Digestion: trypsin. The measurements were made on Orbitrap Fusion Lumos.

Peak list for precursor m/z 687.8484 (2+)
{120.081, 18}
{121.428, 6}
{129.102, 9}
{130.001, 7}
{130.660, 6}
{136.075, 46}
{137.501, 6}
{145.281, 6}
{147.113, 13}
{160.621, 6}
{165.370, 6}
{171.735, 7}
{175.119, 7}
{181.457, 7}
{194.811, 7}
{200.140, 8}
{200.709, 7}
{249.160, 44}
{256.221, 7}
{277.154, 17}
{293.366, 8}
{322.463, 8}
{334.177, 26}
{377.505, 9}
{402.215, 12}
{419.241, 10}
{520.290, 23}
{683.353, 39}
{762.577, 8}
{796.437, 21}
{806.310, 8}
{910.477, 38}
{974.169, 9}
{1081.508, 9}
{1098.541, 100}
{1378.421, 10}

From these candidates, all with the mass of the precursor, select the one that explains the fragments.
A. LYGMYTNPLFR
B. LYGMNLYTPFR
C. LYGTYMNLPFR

Pick B, LYGMNLYTPFR.

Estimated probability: 99%
Peak assignments:
120.081 imm. F
136.075 imm. Y
175.119 y1
249.160 a2
277.154 b2
334.177 b3
402.215 y3-17
419.241 y3
520.290 y4
683.353 y5
796.437 y6
910.477 y7
1081.508 y9-17
1098.541 y9